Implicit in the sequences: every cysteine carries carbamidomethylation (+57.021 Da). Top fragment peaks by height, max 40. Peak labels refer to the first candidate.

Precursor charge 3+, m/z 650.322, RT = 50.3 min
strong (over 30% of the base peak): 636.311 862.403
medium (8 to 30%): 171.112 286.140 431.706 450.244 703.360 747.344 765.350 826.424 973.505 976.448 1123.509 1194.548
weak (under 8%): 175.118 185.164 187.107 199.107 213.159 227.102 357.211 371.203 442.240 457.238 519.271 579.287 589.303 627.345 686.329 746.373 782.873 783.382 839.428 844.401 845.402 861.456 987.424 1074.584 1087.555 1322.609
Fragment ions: 175.118 [y1]; 450.244 [y3]; 579.287 [y4]; 636.311 [y5]; 765.350 [y6]; 862.403 [y7]; 431.706 [y7²⁺]; 976.448 [y8]; 1123.509 [y9]; 1194.548 [y10]; 1322.609 [y11]; 782.873 [y12²⁺]; 171.112 [b2]; 286.140 [b3]; 627.345 [b5]; 973.505 [b8]; 1087.555 [b9]; 747.344 [y6-H2O]; 844.401 [y7-H2O]; 199.107 [internal PE-CO]; 227.102 [internal PE]; 371.203 [internal K(gg)Q]; 442.240 [internal K(gg)QA]; 457.238 [internal DVK(gg)]
Best hit: GLDVK(gg)QAFNPEGEFQR - confident
Molecular formula: C85H129N25O28
Intensity explained: 80%
Backbone bonds with an ion: 13 of 15
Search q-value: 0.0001
Order not shown by the fragments: G1-L2, F14-Q15

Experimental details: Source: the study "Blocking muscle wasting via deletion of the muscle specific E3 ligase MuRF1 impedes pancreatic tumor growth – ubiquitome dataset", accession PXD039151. The analysed material came from Mus musculus. Cleavage enzyme: trypsin. The spectra come from Orbitrap Fusion Lumos, and fragmentation was by HCD.